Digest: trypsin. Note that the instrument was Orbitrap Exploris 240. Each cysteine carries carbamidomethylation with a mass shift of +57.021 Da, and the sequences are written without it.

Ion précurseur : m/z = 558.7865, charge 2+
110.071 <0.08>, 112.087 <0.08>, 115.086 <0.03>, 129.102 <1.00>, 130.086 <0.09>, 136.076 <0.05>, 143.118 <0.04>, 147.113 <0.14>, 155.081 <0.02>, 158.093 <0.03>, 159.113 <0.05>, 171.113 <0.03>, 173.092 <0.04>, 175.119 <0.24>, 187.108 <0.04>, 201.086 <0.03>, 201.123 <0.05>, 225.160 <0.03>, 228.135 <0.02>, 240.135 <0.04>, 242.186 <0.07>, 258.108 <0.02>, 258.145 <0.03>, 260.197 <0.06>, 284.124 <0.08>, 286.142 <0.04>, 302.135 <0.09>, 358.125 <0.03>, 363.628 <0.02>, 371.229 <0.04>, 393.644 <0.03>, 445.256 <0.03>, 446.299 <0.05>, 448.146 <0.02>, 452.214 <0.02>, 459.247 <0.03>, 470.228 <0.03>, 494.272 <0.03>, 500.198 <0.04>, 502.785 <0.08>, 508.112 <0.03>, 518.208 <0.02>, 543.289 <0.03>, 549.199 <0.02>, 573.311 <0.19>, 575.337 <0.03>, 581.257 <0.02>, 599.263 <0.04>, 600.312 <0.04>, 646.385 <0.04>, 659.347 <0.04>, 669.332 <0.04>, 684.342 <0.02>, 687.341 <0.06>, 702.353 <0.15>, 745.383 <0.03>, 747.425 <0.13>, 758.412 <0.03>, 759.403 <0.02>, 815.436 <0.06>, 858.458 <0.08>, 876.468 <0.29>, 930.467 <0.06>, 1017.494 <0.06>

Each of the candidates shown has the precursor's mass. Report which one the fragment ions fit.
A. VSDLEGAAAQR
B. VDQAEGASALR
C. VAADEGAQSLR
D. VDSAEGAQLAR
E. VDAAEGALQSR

A, that is, VSDLEGAAAQR. Matched b and y ions stand at 9 for A, 2 for B, 3 for C, 4 for D and 3 for E.

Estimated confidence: confident
Fragment ions: 175.119 -> y1; 573.311 -> y6; 702.353 -> y7; 302.135 -> b3; 112.087 -> imm. R-17; 284.124 -> b3-18; 1017.494 -> y10; 930.467 -> y9; 815.436 -> y8; 159.113 -> a2; 187.108 -> b2; 158.093 -> y1-17; 445.256 -> y4; 258.108 -> int(EGA); 684.342 -> y7-18
Probably co-isolated: LKETAESVLK (2+, m/z 559.33): 147.113 -> y1; 242.186 -> b2; 260.197 -> y2; 371.229 -> b3; 446.299 -> y4; 575.337 -> y5; 747.425 -> y7; 858.458 -> b8; 876.468 -> y8